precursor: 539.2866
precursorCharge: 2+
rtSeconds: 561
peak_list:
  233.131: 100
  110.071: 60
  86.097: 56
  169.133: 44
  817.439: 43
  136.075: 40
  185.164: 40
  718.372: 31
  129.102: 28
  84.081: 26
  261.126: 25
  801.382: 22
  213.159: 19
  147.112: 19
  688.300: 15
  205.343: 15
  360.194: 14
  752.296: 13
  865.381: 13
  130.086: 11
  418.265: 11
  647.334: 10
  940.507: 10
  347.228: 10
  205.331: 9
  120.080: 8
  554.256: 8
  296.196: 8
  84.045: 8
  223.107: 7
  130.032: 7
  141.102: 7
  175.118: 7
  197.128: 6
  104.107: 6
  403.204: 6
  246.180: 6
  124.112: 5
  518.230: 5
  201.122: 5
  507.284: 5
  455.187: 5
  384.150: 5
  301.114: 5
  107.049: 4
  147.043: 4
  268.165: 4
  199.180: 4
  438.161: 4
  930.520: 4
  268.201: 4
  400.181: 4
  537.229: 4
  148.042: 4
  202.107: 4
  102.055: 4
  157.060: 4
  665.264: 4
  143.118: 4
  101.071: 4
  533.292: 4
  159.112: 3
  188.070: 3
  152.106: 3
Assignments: 147.112: y1 +K, 246.180: y2 +V, 347.228: y3 +T, 418.265: y4 +A, 533.292: y5 +D, 647.334: y6 +N, 718.372: y7 +A, 817.439: y8 +V, 930.520: y9 +I, 261.126: b2 +M[Oxidation]I, 360.194: b3 +V, 129.102: y1-H2O, 130.086: y1-NH3, 197.128: b2-CH4SO, 296.196: b3-CH4SO, 233.131: a2, 507.284: p-CH4SO++, 301.114: int AND, 400.181: int VAND, 84.081: imm. K-NH3, 86.097: imm. L/I
Candidate: M[Oxidation]IVANDATVK (0.90)
PTMs: oxidation on M1; Chemical formula: C45H80N12O16S; Calculated monoisotopic mass: 1076.5536 Da; Error: +4.7 ppm; Share of listed intensity explained: 48%; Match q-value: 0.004; Taxon: Mus musculus; Neutral mass: 1076.559 Da

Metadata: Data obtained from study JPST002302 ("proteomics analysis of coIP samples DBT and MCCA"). Organism of origin: Mus musculus. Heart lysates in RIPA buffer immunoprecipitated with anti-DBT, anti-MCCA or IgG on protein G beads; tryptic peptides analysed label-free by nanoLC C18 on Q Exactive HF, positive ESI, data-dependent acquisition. Peptides were generated by digestion with trypsin. The fragmentation method was HCD.